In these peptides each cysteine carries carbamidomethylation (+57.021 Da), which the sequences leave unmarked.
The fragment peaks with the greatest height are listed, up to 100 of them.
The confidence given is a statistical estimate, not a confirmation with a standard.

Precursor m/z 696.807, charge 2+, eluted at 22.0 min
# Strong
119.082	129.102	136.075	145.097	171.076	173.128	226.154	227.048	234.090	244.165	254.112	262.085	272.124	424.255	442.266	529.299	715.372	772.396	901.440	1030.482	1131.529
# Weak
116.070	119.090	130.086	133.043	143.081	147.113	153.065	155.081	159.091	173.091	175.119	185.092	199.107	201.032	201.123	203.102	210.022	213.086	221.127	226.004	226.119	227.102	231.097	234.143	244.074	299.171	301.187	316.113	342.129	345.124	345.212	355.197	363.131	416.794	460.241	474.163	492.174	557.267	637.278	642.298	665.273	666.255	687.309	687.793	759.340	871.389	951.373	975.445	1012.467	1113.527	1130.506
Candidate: TCTEEGWSPTPK - 99%
Mods: only the fixed ones | Monoisotopic mass: 1391.6027 Da | Bonds covered: 10 of 11 | Measured neutral mass: 1391.599 Da | Order not shown by the fragments: T1-C2
Peaks accounted for: y1-H2O+ (129.102), y1-NH3+ (130.086), Imm-C(cam) (133.043), y1+ (147.113), Imm-W (159.091), int. SP (185.092), int. PT (199.107), int. TE-CO (203.102), int. TE-H2O (213.086), y2-H2O+ (226.154), int. TE (231.097), a2+ (234.090), b2-H2O+ (244.074), y2+ (244.165), b2+ (262.085), int. EEG (316.113), b3-H2O+ (345.124), y3+ (345.212), b3+ (363.131), y4-H2O+ (424.255), y4+ (442.266), b4-H2O+ (474.163), b4+ (492.174), y5+ (529.299), y10-H2O++ (557.267), y11-H2O++ (637.278), y6+ (715.372), y7+ (772.396), y8+ (901.440), y9-H2O+ (1012.467), y9+ (1030.482), y10-H2O+ (1113.527), y10+ (1131.529)

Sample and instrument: Derived from Homo sapiens. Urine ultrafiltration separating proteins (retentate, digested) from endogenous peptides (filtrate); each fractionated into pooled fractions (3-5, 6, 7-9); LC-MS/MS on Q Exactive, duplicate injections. The experiment used HCD for fragmentation.